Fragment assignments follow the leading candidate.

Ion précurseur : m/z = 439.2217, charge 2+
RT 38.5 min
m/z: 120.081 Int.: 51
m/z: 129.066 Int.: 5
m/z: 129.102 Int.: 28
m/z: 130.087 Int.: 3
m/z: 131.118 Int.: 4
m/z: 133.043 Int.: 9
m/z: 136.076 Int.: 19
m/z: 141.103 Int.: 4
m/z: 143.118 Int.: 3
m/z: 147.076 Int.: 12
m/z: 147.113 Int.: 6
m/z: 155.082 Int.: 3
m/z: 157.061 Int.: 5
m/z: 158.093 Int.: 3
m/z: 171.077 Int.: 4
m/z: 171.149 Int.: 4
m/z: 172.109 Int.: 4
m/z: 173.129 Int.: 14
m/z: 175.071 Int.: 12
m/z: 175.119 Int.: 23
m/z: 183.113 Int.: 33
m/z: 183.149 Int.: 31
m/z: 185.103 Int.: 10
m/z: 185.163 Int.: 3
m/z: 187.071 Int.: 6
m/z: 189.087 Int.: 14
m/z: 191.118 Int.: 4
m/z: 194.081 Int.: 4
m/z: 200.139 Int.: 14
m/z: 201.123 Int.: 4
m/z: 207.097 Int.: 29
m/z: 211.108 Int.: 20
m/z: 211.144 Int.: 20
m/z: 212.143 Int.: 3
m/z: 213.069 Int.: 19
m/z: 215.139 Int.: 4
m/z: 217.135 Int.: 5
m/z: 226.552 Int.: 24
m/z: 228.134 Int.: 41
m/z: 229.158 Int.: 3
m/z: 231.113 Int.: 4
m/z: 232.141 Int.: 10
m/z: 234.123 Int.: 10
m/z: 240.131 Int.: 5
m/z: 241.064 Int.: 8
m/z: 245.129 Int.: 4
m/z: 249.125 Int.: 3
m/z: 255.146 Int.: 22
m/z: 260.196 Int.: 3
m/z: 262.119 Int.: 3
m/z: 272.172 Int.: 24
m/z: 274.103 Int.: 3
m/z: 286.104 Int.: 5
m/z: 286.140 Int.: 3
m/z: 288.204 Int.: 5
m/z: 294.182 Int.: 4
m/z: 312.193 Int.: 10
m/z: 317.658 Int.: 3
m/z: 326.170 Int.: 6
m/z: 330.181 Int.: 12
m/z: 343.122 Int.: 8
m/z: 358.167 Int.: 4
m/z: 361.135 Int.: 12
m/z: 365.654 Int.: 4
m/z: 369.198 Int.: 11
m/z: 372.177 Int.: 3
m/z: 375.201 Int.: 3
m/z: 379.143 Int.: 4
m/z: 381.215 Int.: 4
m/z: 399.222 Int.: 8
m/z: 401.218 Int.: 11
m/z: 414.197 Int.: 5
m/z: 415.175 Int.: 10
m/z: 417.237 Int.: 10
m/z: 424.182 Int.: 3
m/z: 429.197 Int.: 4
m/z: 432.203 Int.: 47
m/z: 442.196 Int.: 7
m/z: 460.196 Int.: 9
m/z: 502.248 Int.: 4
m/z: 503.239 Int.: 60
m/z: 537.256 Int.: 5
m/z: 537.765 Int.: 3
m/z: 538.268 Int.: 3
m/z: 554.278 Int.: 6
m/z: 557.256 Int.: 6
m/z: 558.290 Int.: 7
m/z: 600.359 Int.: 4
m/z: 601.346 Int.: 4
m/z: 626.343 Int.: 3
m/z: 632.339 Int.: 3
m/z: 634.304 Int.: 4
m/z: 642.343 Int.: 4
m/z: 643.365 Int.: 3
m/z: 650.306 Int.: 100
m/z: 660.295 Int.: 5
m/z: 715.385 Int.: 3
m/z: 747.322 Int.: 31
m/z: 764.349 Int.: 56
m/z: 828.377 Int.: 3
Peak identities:
175.119,y1 +R
272.172,y2 +P
432.203,y3 +C(cam)
503.239,y4 +A
650.306,y5 +F
764.349,y6 +N
228.134,b2 +LN
375.201,b3 +F
158.093,y1-NH3
255.146,y2-NH3
415.175,y3-NH3
747.322,y6-NH3
211.108,b2-NH3
200.139,a2
234.123,internal NF-CO
262.119,internal NF
379.143,internal FAC(cam)
120.081,immonium F
133.043,immonium C(cam)
Sequence: LNFAC(cam)PR
Posterior probability: 0.99
Other contenders: none
Modifications: carbamidomethylation on C5
Elemental formula: C38H60N12O10S
Calculated mass: 876.4276 Da
Mass error: +1.4 ppm
Intensity explained: 47%
Cleavages seen: 6 of 6
Protein's organism: Fervidobacterium changbaicum
Order not fixed by the main ion series: none

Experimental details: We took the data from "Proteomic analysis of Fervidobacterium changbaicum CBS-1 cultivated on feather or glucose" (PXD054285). Organism of origin: Fervidobacterium changbaicum. Experimental condition: strain: CBS-1; genome: CP026721. Cleavage enzyme: trypsin. For these measurements the instrument was Orbitrap Exploris 480.